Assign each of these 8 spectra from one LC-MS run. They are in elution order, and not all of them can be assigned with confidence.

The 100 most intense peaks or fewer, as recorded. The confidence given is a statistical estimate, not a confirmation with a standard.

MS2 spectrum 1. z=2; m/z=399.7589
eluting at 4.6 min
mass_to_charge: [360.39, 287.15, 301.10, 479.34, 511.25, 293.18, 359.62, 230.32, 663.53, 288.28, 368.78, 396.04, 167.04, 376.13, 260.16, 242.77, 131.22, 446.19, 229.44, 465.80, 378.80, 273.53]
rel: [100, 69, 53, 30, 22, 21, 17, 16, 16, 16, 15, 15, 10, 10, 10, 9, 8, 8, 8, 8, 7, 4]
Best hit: no reliable match

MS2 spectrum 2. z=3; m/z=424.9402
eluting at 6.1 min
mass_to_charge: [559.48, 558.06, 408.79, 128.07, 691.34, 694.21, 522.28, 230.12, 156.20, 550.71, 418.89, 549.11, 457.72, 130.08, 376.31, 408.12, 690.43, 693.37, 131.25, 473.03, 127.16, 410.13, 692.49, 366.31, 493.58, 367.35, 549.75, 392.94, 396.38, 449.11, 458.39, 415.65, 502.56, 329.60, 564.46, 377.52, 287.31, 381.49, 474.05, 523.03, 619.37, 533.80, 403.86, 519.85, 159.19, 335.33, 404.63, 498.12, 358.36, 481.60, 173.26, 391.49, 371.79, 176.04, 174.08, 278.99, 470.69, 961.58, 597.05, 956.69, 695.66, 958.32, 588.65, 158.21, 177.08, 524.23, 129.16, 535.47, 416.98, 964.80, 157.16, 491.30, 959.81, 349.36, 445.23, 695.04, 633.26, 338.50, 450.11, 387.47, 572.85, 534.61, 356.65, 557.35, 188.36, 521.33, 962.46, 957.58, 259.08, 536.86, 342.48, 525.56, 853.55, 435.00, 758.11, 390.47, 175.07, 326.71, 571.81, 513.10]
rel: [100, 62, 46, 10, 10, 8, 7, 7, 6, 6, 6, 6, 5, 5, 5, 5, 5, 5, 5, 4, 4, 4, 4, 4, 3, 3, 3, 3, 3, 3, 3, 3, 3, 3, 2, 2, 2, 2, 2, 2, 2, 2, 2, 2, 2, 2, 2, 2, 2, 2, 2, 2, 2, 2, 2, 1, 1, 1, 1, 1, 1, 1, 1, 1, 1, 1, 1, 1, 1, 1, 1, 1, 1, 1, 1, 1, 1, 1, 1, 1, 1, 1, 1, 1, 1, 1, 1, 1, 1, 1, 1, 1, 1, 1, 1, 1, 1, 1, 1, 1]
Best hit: unidentified

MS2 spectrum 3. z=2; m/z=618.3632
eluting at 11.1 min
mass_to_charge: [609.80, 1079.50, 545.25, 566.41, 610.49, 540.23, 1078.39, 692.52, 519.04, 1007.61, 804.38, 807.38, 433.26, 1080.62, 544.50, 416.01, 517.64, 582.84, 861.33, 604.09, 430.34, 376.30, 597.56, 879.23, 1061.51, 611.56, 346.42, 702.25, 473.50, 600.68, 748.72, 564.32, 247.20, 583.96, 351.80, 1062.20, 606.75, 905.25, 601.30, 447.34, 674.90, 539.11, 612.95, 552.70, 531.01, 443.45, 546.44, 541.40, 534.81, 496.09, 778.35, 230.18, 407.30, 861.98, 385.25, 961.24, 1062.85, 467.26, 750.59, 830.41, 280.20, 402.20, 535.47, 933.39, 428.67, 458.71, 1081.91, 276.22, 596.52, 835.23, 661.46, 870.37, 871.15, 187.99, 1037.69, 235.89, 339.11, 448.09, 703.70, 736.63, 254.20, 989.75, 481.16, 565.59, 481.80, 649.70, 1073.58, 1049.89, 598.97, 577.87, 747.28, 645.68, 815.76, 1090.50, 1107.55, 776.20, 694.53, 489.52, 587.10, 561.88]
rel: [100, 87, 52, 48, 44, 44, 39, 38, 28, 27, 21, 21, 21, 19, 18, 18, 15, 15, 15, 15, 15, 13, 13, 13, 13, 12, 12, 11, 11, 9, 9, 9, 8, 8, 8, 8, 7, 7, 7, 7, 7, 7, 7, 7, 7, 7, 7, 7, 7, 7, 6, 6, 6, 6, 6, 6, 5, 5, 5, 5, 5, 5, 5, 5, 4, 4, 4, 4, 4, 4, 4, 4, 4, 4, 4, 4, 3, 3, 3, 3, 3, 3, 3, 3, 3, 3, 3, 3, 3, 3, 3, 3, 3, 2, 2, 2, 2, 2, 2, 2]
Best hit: not identified

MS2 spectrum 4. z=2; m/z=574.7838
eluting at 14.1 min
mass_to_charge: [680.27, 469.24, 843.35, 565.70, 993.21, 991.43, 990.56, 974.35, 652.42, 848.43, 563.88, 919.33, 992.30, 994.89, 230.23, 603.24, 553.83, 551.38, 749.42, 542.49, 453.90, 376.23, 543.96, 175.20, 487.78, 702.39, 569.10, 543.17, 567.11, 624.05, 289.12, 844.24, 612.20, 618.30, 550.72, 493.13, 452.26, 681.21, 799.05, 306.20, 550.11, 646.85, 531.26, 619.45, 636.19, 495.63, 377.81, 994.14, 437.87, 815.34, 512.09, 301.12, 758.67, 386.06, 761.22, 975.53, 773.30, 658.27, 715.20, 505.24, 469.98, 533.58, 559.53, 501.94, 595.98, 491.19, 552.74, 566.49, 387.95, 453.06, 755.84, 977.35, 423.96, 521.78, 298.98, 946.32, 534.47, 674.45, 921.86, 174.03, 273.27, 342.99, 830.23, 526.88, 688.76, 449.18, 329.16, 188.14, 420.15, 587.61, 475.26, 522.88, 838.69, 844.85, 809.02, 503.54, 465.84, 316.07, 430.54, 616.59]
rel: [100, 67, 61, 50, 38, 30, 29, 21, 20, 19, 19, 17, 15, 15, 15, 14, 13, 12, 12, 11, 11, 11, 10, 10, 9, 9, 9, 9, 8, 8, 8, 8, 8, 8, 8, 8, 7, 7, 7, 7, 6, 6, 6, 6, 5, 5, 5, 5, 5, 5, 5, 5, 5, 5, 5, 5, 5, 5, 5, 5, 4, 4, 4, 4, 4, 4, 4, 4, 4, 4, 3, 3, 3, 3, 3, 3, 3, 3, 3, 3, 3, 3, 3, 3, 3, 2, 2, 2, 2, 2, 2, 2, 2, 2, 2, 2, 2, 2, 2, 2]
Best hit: (tmt)-ASYEYMR [75%]
Annotation: y1 (175.20), a1 (273.27), y2-NH3 (289.12), b1 (301.12), y2 (306.20), y3-NH3 (452.26), y3 (469.24), b3 (551.38), precursor-H2O++ (565.70), b4 (680.27), b4 isotope (681.21), b5 (843.35), b5 isotope (844.24), y6 (848.43), b6 (974.35), b6 isotope (975.53)

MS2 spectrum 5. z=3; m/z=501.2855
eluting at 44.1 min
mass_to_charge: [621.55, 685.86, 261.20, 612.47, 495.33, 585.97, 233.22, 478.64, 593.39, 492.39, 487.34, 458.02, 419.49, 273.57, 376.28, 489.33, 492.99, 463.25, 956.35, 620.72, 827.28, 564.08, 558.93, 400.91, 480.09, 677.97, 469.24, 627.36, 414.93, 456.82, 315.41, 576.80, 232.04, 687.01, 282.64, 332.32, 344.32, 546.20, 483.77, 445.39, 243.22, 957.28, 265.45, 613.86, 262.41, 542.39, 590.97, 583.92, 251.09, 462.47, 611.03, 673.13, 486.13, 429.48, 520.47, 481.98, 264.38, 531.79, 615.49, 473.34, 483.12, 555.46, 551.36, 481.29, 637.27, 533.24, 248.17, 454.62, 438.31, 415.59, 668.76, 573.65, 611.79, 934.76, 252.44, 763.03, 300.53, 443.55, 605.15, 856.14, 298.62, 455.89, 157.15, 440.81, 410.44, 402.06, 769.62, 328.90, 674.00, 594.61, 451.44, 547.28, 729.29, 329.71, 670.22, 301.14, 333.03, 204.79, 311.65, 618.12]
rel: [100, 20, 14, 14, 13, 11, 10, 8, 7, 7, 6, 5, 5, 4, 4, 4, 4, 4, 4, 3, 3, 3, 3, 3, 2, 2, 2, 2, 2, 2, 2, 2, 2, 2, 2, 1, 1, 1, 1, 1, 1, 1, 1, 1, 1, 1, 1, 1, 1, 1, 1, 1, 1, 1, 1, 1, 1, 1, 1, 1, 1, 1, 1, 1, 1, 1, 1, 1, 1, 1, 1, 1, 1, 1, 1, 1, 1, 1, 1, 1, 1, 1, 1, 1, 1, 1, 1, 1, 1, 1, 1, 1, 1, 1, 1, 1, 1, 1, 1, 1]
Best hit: not identified

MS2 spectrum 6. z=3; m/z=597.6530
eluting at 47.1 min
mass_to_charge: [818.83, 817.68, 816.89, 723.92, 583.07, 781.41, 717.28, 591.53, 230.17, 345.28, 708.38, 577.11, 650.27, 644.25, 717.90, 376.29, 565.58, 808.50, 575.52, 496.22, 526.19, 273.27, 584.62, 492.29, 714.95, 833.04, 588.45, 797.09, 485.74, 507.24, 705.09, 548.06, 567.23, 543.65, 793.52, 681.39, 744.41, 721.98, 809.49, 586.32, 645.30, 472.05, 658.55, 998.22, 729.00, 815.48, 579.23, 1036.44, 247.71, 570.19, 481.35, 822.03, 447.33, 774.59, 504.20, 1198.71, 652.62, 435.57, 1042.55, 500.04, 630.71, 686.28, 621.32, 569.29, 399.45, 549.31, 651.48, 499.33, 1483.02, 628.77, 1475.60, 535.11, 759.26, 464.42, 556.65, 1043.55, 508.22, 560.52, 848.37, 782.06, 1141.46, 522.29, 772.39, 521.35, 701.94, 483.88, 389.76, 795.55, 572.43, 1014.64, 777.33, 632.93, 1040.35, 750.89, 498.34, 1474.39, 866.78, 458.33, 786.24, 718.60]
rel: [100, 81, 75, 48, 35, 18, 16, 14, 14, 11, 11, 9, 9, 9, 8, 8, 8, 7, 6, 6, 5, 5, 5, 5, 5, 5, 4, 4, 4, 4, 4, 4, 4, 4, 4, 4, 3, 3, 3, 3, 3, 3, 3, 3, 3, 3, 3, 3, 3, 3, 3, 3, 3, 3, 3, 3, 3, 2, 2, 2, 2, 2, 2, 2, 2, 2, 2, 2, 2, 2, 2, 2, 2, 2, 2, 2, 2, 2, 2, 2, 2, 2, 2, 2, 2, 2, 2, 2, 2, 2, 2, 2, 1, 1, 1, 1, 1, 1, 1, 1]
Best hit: no confident match

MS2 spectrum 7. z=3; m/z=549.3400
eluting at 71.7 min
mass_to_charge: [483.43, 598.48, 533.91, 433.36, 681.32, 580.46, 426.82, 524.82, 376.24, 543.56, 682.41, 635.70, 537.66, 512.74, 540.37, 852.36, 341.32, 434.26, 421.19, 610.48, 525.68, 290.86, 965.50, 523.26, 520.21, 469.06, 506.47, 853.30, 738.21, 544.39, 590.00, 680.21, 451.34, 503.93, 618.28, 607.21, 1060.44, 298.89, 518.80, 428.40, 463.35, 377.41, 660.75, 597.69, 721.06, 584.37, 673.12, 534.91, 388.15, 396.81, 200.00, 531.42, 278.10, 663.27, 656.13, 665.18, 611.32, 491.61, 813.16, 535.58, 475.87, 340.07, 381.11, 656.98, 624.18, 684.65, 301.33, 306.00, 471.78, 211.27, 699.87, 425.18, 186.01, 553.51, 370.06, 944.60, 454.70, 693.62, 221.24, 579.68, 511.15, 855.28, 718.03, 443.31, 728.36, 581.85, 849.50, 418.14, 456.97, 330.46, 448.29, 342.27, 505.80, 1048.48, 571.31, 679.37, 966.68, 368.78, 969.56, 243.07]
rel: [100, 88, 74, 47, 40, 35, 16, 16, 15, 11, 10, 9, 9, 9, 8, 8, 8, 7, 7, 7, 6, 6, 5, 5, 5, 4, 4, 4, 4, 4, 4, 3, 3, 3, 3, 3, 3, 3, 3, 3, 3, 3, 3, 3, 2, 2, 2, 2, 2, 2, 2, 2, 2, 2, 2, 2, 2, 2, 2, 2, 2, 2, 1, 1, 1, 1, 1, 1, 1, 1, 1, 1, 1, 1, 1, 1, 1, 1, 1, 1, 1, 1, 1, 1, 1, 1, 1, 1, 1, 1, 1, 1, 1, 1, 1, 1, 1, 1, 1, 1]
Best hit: no reliable match

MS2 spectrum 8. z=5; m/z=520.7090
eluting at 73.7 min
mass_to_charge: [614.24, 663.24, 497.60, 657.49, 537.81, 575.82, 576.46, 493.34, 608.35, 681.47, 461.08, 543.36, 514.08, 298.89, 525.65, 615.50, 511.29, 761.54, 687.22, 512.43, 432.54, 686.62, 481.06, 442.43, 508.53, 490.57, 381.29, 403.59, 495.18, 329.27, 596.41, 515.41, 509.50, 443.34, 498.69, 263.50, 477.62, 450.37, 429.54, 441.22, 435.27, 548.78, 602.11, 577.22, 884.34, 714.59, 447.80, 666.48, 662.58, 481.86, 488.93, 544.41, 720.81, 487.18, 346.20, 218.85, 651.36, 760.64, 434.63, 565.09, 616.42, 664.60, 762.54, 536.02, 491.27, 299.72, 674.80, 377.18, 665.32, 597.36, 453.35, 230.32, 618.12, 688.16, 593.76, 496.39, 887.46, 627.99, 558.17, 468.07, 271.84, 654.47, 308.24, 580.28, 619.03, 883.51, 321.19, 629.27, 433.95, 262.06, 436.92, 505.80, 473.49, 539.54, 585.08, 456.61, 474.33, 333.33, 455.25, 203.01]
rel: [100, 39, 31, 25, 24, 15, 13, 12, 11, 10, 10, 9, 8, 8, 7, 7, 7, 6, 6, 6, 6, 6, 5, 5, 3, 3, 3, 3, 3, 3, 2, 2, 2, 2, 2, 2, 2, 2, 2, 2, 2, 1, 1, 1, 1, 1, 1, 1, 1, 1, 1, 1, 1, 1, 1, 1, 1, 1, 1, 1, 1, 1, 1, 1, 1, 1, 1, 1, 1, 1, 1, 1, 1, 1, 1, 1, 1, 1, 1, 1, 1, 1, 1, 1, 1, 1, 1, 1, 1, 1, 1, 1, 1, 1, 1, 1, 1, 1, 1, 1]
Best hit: unidentified

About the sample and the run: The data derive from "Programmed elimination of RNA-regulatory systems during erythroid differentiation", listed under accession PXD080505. The study's record names Homo sapiens and Mus musculus. Recorded for this sample: material: sorted blood reticulocytes; method: TMT multiplexed, SPS-MS3 with FAIMS; fraction: BPRP fraction 12. Cleavage enzyme: trypsin. For these spectra the fragmentation method was CID. Fragment tolerance: 0.5 m/z.